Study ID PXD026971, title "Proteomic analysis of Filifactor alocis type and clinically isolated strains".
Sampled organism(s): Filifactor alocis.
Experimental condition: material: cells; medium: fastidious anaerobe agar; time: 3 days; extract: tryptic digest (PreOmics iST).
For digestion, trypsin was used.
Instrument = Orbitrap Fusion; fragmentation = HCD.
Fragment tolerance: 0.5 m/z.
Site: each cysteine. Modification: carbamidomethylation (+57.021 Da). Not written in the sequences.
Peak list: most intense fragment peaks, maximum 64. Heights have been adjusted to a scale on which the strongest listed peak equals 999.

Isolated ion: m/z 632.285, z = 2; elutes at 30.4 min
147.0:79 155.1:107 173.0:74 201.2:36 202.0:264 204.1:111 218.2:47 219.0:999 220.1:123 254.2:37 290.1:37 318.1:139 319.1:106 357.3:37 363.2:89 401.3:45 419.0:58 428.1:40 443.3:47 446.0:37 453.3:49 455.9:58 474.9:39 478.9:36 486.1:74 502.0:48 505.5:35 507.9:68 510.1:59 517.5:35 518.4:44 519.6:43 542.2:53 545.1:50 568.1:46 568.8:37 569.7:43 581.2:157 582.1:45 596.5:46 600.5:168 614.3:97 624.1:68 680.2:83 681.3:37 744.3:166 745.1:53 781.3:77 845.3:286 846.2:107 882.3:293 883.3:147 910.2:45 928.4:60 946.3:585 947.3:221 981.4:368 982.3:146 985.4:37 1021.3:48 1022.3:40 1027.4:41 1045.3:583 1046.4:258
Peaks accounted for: 147.0 is y1, 202.0 is b2-17, 219.0 is b2, 290.1 is a3, 318.1 is b3, 363.2 is y3, 419.0 is b4, 510.1 is y4, 581.2 is y5, 582.1 is y5 iso1, 744.3 is y6, 745.1 is y6 iso1, 845.3 is y7, 846.2 is y7 iso1, 928.4 is y8-18, 946.3 is y8, 947.3 is y8 iso1, 1027.4 is y9-18, 1045.3 is y9, 1046.4 is y9 iso1
Assignment: AM[Oxidation]VTTYAM[Oxidation]TDK
ID confidence: 99%
Modifications: oxidation on M2 and oxidation on M8
Theoretical neutral mass: 1262.5523 Da
Bonds covered: 8 of 10
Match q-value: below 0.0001
Source protein: ATP-dependent zinc metalloprotease FtsH (ftsH, D6GSH1)
Observed mass: 1262.555 Da
Residues whose order the peaks leave open: A1-M2, T9-D10